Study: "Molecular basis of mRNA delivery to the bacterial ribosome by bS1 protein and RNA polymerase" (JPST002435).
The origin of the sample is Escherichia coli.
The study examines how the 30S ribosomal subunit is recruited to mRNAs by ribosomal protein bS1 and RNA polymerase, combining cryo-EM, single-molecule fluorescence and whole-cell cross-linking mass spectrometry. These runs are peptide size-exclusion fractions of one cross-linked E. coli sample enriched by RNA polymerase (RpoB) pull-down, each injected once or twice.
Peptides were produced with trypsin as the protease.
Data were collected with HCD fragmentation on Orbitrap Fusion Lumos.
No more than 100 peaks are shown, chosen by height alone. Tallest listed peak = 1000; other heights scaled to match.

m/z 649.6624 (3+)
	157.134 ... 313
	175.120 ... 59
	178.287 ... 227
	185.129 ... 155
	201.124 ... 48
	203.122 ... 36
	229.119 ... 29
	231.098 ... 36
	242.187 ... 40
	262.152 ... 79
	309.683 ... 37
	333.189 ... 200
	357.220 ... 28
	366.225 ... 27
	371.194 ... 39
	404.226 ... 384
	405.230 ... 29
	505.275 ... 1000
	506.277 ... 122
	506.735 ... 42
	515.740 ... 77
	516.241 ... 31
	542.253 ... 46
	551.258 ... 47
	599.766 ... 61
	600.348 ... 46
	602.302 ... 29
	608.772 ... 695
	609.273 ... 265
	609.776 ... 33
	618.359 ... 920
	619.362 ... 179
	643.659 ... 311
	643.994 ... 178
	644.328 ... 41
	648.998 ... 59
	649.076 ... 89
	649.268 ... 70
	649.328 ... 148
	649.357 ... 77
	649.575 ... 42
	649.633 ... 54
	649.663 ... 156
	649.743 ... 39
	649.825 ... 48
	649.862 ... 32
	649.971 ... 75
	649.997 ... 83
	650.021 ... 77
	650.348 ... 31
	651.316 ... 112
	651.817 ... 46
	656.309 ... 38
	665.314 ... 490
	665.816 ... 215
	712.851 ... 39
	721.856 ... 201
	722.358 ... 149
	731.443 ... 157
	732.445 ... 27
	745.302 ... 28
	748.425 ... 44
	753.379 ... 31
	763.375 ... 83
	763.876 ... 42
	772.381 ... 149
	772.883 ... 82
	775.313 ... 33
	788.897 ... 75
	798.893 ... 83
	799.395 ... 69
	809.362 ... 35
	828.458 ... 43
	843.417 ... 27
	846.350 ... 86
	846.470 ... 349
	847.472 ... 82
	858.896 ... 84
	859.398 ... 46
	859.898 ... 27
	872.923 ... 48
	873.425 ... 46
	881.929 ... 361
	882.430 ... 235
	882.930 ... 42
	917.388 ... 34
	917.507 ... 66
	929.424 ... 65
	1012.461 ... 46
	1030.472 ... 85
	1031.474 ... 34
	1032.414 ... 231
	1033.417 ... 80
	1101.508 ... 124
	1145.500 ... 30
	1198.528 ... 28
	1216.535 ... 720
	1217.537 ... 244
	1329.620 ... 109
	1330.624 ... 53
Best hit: no confident match
Neutral mass: 1945.965 Da